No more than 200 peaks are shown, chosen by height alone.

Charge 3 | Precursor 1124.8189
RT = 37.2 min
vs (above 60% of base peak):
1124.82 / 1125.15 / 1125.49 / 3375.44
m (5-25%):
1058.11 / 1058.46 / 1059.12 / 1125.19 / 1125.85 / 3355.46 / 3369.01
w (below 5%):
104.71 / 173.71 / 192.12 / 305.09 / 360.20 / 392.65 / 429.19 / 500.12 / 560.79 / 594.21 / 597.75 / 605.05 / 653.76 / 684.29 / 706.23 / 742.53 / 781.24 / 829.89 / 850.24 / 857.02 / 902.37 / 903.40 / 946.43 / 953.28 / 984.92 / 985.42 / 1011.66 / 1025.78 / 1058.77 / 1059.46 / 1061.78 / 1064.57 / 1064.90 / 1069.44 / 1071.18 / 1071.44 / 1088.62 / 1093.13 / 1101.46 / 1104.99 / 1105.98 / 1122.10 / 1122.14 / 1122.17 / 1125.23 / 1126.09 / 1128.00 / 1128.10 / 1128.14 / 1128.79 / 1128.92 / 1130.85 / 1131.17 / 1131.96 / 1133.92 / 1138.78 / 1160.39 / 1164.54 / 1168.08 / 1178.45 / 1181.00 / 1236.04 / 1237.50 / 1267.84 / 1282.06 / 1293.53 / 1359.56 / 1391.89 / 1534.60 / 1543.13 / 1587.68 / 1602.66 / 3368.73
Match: AEPEAGEEQAGDDRDSGGPVLQFDY[Phospho]EAVANR - 60%
Measured neutral mass: 3371.435 Da
Annotation:
ion	m/z
precursor^3 M+2	1125.49
precursor^3 M+1	1125.15
precursor^3	1124.82
y21^2	1181.00
b24^2	1236.04
y14^2	829.89
y3	360.20
b11	1069.44
b7	684.29
b22^2	1104.99
y7	902.37

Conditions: The sample originates from Homo sapiens. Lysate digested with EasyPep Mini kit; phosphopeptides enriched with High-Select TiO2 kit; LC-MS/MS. The digestion used trypsin.